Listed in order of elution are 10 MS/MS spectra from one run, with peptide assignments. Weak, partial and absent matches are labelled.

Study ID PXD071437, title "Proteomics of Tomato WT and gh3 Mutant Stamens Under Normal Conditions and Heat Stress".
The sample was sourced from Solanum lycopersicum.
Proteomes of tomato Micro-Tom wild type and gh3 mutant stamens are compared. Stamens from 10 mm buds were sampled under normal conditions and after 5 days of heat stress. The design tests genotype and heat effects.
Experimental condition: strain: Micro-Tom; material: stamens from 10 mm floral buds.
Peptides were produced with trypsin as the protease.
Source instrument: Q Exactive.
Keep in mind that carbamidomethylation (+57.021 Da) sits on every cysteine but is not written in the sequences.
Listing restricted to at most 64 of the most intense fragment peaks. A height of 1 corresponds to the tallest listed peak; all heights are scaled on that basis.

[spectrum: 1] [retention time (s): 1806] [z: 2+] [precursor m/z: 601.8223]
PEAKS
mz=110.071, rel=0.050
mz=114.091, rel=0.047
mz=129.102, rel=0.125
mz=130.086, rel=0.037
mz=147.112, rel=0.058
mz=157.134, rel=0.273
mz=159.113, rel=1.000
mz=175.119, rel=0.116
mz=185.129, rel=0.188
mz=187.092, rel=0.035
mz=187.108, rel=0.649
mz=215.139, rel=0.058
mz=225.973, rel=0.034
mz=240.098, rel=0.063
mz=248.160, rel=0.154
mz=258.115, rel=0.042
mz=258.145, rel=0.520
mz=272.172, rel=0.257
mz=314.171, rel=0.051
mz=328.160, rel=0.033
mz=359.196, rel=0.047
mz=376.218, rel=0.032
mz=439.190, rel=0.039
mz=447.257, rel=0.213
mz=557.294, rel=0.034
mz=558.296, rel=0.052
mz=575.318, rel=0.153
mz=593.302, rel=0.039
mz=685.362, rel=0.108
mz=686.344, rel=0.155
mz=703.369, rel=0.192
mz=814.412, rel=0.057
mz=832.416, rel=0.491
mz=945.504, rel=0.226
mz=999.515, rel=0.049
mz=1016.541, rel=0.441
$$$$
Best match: SVAIGRIDEDK [85%]
Bond coverage: 5 of 10
Fragment matches:
a2	159.113
b2	187.108
b3	258.145
y7	832.416
y9	1016.541
internal AI-CO	157.134
y8	945.504
internal AI	185.129
y1-H2O	129.102
y1	147.112
y7-H2O	814.412
y10 2+	558.296
y9-NH3	999.515
precursor-NH3 2+	593.302
y1-NH3	130.086

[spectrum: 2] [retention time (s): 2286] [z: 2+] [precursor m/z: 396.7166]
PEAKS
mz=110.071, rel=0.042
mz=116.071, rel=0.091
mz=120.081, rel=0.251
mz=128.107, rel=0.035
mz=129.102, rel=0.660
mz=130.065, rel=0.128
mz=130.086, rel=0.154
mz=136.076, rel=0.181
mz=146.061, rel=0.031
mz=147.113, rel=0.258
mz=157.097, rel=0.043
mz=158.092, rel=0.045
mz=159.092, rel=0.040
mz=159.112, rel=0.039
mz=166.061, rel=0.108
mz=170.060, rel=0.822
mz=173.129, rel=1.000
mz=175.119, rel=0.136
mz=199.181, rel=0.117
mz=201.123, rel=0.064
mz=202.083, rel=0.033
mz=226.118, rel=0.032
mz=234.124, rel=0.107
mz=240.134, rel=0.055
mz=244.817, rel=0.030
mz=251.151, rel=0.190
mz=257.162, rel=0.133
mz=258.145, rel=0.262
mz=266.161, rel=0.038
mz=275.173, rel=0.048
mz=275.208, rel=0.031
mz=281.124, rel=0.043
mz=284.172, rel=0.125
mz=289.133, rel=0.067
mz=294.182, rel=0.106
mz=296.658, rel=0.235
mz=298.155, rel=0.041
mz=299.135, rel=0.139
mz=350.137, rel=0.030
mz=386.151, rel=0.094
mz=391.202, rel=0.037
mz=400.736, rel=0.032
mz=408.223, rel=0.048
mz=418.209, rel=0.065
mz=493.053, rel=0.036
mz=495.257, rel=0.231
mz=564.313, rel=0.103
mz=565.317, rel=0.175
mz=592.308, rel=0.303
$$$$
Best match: SLPSNFK [85%]
Bond coverage: 5 of 6
Taxon: Solanum lycopersicum
Fragment matches:
a2	173.129
y1-H2O	129.102
y5	592.308
y1	147.113
immonium F	120.081
y5 2+	296.658
y4	495.257
y1-NH3	130.086
internal PSN	299.135
y2	294.182
b2	201.123
y3	408.223
internal PSN-H2O	281.124
y3-NH3	391.202

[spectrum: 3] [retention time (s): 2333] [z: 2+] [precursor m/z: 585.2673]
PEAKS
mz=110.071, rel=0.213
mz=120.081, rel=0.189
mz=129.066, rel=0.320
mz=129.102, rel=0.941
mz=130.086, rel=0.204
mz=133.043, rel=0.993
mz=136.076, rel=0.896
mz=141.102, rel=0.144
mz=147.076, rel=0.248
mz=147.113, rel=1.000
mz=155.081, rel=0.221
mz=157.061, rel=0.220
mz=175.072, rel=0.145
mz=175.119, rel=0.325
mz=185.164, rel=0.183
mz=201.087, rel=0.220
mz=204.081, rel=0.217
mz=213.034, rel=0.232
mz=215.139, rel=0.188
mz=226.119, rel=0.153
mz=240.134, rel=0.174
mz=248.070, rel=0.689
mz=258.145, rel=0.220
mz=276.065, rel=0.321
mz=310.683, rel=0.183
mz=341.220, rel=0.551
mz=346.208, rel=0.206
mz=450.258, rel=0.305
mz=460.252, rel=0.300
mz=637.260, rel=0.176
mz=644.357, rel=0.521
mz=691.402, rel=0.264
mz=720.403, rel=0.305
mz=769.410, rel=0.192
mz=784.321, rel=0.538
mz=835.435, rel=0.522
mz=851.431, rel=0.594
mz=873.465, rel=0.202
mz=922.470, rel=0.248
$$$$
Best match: SSCDFINAQK [95%]
Bond coverage: 6 of 9
Taxon: Solanum lycopersicum
Fragment matches:
y1	147.113
immonium C(cam)	133.043
y1-H2O	129.102
y7	835.435
y6	720.403
y4	460.252
a2	147.076
b2-H2O	157.061
y2-NH3	258.145
y3	346.208
y1-NH3	130.086
immonium F	120.081
b2	175.072

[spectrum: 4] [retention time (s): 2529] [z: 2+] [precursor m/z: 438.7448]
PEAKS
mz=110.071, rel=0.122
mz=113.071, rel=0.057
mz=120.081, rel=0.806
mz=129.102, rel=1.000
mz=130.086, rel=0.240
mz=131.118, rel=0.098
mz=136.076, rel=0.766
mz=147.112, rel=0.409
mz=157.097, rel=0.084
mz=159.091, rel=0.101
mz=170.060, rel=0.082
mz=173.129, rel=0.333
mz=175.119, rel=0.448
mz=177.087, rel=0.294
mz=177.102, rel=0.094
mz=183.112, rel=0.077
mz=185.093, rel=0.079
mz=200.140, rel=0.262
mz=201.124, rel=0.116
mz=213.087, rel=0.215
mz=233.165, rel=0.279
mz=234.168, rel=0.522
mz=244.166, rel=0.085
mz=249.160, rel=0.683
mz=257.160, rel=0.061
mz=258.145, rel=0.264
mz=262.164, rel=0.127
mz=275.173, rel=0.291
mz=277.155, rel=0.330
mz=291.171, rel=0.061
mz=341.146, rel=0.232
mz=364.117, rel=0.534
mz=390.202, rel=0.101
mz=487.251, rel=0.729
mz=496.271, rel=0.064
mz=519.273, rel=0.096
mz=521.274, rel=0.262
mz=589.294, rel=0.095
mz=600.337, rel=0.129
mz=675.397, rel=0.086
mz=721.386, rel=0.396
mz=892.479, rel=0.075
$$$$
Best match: IYIPDQK [90%]
Bond coverage: 5 of 6
Taxon: Solanum lycopersicum
Fragment matches:
y1-H2O	129.102
immonium Y	136.076
y4	487.251
a2	249.160
y1	147.112
b2	277.155
y2	275.173
y2-NH3	258.145
y1-NH3	130.086
internal PDQ	341.146
y5	600.337
y3	390.202
y2-H2O	257.160

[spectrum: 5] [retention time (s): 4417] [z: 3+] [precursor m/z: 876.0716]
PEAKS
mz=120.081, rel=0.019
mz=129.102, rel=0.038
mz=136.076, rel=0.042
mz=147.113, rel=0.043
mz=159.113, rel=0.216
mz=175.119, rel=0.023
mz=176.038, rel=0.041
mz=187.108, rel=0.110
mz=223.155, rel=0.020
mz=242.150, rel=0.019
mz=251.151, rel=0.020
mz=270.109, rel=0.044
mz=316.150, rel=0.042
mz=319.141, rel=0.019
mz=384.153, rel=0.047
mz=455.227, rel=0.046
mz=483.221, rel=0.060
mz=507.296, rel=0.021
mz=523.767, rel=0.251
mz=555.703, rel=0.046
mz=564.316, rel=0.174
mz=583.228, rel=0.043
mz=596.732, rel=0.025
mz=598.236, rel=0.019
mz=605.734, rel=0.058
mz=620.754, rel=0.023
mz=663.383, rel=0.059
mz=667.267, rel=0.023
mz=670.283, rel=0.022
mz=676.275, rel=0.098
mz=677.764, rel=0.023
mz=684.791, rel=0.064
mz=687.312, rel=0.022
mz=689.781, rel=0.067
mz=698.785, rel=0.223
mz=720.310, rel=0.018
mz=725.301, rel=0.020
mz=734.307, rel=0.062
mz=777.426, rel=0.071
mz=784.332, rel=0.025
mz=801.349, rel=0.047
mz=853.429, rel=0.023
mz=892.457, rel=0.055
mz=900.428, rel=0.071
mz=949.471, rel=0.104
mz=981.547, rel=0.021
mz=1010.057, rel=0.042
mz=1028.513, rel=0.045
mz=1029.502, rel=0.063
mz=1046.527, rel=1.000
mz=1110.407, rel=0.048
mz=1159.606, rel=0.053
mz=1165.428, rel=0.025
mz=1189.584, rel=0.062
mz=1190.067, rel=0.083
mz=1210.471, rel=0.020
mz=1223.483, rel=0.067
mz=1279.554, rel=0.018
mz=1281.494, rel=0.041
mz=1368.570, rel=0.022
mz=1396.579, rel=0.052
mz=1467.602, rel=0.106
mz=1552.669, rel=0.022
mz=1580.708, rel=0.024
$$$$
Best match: unassigned

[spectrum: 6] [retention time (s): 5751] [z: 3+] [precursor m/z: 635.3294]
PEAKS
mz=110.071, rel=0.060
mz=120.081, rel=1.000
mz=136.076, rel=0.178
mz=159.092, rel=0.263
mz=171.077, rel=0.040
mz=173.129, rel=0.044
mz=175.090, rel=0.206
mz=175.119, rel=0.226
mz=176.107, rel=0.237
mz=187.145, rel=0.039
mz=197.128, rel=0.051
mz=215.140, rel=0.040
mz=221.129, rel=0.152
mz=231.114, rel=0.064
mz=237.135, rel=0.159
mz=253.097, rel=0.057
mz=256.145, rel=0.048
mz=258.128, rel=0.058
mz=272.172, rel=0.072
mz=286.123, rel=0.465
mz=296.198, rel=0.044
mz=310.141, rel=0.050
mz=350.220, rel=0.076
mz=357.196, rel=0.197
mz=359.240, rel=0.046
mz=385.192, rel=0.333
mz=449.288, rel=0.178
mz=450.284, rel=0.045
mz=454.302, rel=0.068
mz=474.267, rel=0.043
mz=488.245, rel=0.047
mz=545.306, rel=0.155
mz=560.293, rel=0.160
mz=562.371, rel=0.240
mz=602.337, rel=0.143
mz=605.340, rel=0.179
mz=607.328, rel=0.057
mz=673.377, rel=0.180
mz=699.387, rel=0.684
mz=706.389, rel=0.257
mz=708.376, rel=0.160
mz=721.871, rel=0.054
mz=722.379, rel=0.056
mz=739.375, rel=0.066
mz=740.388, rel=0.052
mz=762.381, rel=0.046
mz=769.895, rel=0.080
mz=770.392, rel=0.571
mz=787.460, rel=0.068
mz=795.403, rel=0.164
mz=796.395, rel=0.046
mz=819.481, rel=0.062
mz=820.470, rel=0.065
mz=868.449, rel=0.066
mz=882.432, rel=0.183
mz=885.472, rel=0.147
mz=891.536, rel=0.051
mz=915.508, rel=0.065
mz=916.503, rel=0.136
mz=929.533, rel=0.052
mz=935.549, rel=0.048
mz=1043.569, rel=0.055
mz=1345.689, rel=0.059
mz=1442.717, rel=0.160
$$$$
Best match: no confident match

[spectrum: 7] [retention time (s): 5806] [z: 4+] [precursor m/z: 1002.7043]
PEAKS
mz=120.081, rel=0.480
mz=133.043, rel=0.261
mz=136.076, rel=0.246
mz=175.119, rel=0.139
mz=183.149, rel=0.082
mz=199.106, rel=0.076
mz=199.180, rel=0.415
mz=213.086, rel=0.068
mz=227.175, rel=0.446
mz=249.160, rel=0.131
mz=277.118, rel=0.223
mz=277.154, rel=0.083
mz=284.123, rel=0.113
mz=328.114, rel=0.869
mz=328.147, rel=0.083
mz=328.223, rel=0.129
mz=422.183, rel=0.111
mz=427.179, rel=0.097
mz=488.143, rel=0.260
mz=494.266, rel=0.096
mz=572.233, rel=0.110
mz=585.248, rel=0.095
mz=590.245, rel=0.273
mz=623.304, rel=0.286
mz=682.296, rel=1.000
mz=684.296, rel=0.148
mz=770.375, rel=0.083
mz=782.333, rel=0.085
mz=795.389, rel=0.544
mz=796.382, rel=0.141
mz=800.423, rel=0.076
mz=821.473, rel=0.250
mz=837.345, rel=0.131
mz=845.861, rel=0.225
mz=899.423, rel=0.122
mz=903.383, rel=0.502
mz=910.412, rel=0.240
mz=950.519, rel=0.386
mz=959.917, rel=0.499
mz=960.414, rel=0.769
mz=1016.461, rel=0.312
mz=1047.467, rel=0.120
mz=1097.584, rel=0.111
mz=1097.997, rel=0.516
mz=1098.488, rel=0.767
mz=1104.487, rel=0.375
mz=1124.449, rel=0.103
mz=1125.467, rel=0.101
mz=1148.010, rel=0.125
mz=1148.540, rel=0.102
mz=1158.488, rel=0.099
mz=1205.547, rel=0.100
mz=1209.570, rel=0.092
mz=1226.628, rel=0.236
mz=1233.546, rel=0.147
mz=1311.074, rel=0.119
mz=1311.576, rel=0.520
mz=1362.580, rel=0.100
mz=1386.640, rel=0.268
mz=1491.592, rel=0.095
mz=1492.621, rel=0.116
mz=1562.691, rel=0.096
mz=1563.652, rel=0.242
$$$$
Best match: none found

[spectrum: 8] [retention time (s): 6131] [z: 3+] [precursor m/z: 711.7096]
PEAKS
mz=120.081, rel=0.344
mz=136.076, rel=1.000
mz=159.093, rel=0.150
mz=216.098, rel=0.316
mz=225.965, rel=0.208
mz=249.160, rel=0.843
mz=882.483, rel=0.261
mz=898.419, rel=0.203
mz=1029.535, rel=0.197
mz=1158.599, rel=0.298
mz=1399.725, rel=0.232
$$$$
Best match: LYSQLELQEFADKFVFR [80%]
Fragment matches:
immonium Y	136.076
a2	249.160
immonium F	120.081
internal SQ	216.098
y9	1158.599
y7	882.483
y11	1399.725
y8	1029.535

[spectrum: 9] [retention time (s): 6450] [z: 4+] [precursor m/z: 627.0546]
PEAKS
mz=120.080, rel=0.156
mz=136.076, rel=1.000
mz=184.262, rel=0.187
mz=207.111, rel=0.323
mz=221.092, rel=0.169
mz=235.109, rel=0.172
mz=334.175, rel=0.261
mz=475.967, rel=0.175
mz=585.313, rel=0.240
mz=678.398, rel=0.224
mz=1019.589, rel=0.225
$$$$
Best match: YGIICMEDLVHEIM(ox)TVGPHFK [35%]; or YGIICM(ox)EDLVHEIMTVGPHFK [25%]
Positional isomers that this scan does not fully resolve.
Fragment matches for the leading candidate:
immonium Y	136.076
b3	334.175
y5	585.313
b2	221.092
immonium F	120.080

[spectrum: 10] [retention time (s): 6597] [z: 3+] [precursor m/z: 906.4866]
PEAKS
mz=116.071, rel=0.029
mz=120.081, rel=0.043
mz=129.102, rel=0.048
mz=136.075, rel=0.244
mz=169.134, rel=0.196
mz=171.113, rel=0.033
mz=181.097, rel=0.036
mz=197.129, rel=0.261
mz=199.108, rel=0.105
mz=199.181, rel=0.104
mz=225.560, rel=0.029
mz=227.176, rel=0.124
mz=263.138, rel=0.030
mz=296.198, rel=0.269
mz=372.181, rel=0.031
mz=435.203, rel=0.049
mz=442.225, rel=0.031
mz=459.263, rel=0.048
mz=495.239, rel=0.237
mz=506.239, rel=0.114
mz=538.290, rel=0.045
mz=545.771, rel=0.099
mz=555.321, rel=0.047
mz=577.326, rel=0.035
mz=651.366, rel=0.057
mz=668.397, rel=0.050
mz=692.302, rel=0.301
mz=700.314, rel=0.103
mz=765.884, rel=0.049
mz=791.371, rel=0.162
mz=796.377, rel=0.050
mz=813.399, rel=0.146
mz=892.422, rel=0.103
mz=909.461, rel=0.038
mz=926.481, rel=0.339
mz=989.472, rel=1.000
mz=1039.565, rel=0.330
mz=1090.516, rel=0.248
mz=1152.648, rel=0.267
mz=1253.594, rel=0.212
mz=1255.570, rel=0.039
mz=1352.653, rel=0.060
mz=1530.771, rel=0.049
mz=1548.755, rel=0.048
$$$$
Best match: not identified